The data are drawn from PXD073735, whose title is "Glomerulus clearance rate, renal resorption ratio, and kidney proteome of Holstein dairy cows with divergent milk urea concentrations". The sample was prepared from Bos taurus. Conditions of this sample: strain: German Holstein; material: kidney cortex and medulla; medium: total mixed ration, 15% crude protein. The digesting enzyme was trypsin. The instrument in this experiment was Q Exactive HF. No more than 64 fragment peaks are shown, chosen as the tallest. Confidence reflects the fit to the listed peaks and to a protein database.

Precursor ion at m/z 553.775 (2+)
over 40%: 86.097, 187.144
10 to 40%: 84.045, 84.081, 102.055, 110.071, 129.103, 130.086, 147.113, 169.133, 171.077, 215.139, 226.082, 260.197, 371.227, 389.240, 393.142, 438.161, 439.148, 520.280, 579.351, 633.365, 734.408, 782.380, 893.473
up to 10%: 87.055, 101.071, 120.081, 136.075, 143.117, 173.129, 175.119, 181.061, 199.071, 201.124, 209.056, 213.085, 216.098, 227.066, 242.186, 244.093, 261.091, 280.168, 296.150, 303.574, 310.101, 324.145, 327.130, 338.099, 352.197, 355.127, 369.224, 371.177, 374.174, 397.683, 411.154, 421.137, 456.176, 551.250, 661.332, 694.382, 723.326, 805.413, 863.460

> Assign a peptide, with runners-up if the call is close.
1. ENETLMELK [secure, 99%]

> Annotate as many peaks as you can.
immonium E-H2O = 84.045, immonium K-NH3 = 84.081, immonium L/I = 86.097, immonium N = 87.055, a1+ = 102.055, y1-H2O+ = 129.103, y1-NH3+ = 130.086, y1+ = 147.113, a2+ = 216.098, b2-H2O+ = 226.082, b2-NH3+ = 227.066, y2-H2O+ = 242.186, b2+ = 244.093, y2+ = 260.197, b3-H2O+ = 355.127, y3-H2O+ = 371.227, internal LME = 374.174, y3+ = 389.240, b4-H2O+ = 456.176, y4+ = 520.280, y5+ = 633.365, y6+ = 734.408, y7+ = 863.460